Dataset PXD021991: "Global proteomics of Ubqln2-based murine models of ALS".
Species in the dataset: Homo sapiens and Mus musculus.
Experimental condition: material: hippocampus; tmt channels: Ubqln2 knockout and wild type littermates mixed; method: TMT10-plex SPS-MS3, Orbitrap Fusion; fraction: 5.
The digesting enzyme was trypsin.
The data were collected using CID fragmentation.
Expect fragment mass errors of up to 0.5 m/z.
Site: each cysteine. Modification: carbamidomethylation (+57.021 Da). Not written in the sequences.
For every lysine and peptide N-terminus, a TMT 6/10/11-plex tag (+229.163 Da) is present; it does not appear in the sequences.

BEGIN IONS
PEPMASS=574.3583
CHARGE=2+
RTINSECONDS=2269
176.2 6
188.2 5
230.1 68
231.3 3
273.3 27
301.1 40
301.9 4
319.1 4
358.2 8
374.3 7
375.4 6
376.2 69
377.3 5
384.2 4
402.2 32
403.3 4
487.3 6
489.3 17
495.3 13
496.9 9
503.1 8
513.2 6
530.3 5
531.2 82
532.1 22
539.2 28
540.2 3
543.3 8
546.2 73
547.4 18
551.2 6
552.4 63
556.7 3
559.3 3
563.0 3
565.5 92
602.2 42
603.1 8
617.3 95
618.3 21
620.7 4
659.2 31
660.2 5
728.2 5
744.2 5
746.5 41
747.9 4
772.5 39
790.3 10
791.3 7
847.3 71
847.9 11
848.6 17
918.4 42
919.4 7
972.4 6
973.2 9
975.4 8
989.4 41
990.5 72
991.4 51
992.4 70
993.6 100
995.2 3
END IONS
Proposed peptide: ATEAGLK
ID confidence: confident
Theoretical neutral mass: 1146.7014 Da; Error: +0.5 ppm; Cleavages seen: 6 of 6; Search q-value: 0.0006; Precursor neutral mass: 1146.702 Da; Order taken from the database: none
Labelled peaks: 301.1 b1 | 358.2 y1-18 | 376.2 y1 | 377.3 y1 13C | 384.2 b2-18 | 402.2 b2 | 403.3 b2 13C | 489.3 y2 | 503.1 a3 | 513.2 b3-18 | 531.2 b3 | 532.1 b3 13C | 546.2 y3 | 565.5 parent-18^2+ | 602.2 b4 | 603.1 b4 13C | 617.3 y4 | 618.3 y4 13C | 659.2 b5 | 660.2 b5 13C | 728.2 y5-18 | 746.5 y5 | 772.5 b6 | 847.3 y6